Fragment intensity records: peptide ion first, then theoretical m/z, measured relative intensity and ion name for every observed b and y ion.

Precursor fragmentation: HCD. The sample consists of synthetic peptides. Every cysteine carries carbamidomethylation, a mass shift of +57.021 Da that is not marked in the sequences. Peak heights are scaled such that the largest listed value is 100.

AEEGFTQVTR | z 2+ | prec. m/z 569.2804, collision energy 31
175.12 20 y1
201.09 100 b2
276.17 27 y2
302.67 4 y5^2
330.13 7 b3
375.24 29 y3
387.15 5 b4
469.24 2 y8^2
503.29 31 y4
533.76 1 y9^2
534.22 2 b5
604.34 59 y5
635.27 1 b6
751.41 21 y6
763.33 1 b7
808.43 88 y7
862.39 1 b8
937.47 84 y8
1066.52 3 y9

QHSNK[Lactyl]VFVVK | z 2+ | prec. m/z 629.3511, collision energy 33
147.11 100 y1
246.18 51 y2
266.12 12 b2
345.25 16 y3
467.20 15 b4
492.32 26 y4
565.32 14 y9^2
591.39 12 y5
667.32 6 b5
766.38 18 b6
791.50 8 y6
905.55 11 y7
913.45 10 b7
992.58 50 y8
1012.52 9 b8

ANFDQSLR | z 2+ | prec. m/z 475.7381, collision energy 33
175.12 54 y1
186.09 51 b2
288.20 18 y2
333.16 2 b3
375.24 33 y3
383.20 4 y6^2
503.29 89 y4
618.32 82 y5
765.39 100 y6
879.43 8 y7